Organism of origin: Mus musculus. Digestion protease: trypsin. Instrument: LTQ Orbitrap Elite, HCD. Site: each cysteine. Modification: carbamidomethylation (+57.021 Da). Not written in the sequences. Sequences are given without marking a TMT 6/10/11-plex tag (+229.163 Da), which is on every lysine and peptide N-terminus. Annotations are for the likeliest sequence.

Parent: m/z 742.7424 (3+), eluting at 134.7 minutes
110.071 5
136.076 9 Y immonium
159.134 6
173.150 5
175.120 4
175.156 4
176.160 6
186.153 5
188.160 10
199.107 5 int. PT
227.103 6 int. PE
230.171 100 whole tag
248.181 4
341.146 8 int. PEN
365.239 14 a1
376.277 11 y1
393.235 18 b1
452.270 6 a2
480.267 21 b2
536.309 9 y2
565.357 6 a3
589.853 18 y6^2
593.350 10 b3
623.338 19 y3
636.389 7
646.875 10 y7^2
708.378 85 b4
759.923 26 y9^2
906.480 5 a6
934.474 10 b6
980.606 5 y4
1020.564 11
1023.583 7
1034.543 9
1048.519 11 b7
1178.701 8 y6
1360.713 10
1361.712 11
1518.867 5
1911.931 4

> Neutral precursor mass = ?
2225.205 Da, i.e. (m/z − 1.00728) × 3.

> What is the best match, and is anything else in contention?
{"YSLDPENPTKSCK": "99%"}

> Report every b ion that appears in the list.
b1, b2, b3, b4, b6 and b7.

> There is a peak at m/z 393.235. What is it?
m/z 393.235 = b1; the first residue (Y), charge 1+.

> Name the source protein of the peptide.
Large ribosomal subunit protein uL22 (Rpl17, Q9CPR4), residues 4 to 16.